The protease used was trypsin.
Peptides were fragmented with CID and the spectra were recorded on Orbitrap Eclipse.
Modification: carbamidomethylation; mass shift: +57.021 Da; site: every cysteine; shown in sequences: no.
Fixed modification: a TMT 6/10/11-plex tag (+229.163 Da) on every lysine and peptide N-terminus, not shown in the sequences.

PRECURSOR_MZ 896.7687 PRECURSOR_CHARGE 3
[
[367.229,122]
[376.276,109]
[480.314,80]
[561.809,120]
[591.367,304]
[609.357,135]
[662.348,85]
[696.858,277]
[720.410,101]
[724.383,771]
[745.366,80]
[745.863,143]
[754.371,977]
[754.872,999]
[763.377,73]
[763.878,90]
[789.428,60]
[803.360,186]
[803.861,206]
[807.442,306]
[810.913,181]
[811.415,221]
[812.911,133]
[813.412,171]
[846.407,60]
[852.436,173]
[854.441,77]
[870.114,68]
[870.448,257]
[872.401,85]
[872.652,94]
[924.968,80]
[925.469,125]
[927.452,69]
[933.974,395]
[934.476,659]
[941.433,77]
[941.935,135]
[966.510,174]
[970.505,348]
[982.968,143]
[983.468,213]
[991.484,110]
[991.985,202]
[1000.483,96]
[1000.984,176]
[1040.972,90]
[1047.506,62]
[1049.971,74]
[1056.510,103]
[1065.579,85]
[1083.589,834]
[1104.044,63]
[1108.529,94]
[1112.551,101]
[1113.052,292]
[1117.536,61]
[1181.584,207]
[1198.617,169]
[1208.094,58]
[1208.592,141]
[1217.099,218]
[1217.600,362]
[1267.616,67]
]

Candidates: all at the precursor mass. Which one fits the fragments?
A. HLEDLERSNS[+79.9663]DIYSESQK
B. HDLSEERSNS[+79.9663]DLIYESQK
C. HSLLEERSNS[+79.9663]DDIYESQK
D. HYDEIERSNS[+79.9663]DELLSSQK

A, peptide HLEDLERSNS[+79.9663]DIYSESQK. Series b and y, matched ions: 17 for A, 6 for B, 4 for C and 3 for D.

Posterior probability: 0.95
Annotated peaks:
376.276 → y1
591.367 → y3
720.410 → y4
807.442 → y5
970.505 → y6
1083.589 → y7
1198.617 → y8
982.968 → y14 2+
367.229 → b1
480.314 → b2
609.357 → b3
724.383 → b4
966.510 → b6
561.809 → b7 2+
662.348 → b9 2+
803.360 → b11 2+
941.433 → b13 2+
789.428 → y5-H2O
1065.579 → y7-H2O
1181.584 → y8-NH3
812.911 → y12-H3PO4 2+
933.974 → y14-H3PO4 2+
991.484 → y15-H3PO4 2+
1112.551 → y17-H3PO4 2+
696.858 → b10-H3PO4 2+
754.371 → b11-H3PO4 2+
810.913 → b12-H3PO4 2+
1000.483 → b15-H3PO4 2+
754.872 → b11-H3PO4 2+ iso1
803.861 → b11 2+ iso1
811.415 → b12-H3PO4 2+ iso1
813.412 → y12-H3PO4 2+ iso1
934.476 → y14-H3PO4 2+ iso1
941.935 → b13 2+ iso1
983.468 → y14 2+ iso1
991.985 → y15-H3PO4 2+ iso1
1000.984 → b15-H3PO4 2+ iso1